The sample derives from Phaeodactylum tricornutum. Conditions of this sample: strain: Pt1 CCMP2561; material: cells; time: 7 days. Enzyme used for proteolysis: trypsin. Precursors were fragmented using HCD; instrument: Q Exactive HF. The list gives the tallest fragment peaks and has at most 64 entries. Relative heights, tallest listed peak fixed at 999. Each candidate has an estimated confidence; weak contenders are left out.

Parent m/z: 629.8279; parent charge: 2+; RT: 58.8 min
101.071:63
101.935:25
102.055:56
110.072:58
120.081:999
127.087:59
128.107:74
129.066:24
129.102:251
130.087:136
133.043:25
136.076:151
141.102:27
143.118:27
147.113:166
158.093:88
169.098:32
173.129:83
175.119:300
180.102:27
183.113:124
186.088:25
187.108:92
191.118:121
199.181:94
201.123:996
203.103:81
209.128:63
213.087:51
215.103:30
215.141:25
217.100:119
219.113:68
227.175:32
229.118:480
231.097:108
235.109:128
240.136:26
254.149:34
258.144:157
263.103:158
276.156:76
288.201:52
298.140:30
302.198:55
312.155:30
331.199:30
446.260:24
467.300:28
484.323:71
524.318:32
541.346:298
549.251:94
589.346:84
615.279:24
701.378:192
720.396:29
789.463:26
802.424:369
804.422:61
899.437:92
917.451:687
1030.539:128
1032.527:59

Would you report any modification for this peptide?
Reportable modification: yes; carbamidomethylation on C6.

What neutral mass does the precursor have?
From (m/z − 1.00728) × 2 we get 1257.641 Da.

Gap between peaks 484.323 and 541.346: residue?
The peaks are 57.023 apart, matching glycine (G) with residue mass 57.021.

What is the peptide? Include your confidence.
  DLIDTC(cam)GPVLR	secure, 99%

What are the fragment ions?
175.119  y1
288.201  y2
484.323  y4
541.346  y5
701.378  y6
802.424  y7
917.451  y8
1030.539  y9
229.118  b2
158.093  y1-NH3
467.300  y4-NH3
524.318  y5-NH3
899.437  y8-H2O
201.123  a2
199.181  internal-LI-CO
227.175  internal-LI
254.149  internal-GPV
133.043  immonium C(cam)

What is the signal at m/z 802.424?
m/z 802.424 = y7; the last 7 residues (TCGPVLR), charge 1+.

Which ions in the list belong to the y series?
y1, y2, y4, y5, y6, y7, y8 and y9.

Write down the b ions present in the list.
b2.

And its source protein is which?
Heat shock protein Hsp70 (HSP70F, B7GE61), residues 781 to 791.